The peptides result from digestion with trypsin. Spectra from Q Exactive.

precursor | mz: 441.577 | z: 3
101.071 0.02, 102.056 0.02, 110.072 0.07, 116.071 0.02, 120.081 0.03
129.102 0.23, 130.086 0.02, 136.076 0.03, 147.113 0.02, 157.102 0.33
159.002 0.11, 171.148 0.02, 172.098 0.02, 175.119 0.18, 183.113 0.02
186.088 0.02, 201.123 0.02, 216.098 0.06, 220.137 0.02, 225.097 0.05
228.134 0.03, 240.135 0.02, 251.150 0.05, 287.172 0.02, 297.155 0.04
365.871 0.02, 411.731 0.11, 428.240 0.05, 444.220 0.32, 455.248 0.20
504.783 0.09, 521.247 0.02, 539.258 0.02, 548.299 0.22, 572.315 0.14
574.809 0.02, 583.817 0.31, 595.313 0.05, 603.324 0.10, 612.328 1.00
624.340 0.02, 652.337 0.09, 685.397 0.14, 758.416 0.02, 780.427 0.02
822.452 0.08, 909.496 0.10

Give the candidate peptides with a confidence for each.
VGASVSHLKPGDR, probability 99%

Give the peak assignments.
175.119 -> y1; 444.220 -> y4; 572.315 -> y5; 685.397 -> y6; 822.452 -> y7; 411.731 -> y7^2; 909.496 -> y8; 455.248 -> y8^2; 504.783 -> y9^2; 548.299 -> y10^2; 365.871 -> y10^3; 583.817 -> y11^2; 612.328 -> y12^2; 228.134 -> b3; 574.809 -> b12^2; 603.324 -> y12-H2O^2; 297.155 -> b4-H2O; 129.102 -> a2; 216.098 -> GAS internal; 225.097 -> SH internal; 251.150 -> HL internal; 110.072 -> imm H